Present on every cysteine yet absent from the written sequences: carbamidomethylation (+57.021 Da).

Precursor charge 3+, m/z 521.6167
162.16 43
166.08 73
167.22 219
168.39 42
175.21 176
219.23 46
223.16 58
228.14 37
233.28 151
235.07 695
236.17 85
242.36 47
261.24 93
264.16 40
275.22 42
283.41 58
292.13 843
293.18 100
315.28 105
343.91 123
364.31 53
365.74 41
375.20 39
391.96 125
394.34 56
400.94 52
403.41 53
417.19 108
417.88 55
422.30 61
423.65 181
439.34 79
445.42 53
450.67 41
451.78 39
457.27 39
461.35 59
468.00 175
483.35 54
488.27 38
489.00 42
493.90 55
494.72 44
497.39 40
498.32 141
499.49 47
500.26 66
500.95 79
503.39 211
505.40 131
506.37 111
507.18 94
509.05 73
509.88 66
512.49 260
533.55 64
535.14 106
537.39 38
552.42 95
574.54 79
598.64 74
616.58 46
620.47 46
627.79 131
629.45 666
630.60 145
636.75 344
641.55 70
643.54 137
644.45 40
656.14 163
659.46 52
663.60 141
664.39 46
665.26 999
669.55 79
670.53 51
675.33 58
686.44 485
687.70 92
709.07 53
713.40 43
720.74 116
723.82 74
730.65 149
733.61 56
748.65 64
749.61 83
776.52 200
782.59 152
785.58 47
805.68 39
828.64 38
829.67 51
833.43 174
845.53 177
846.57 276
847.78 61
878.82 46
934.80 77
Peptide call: no confident match

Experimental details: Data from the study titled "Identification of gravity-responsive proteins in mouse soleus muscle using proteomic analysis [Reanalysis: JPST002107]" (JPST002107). Sample: Mus musculus. The sample: strain: C57BL/6J; material: soleus muscle; treatment: spaceflight. Proteolytic enzyme: trypsin. Analysis was carried out on LTQ Orbitrap Elite. MS2 resolution: low (0.5 m/z tolerance).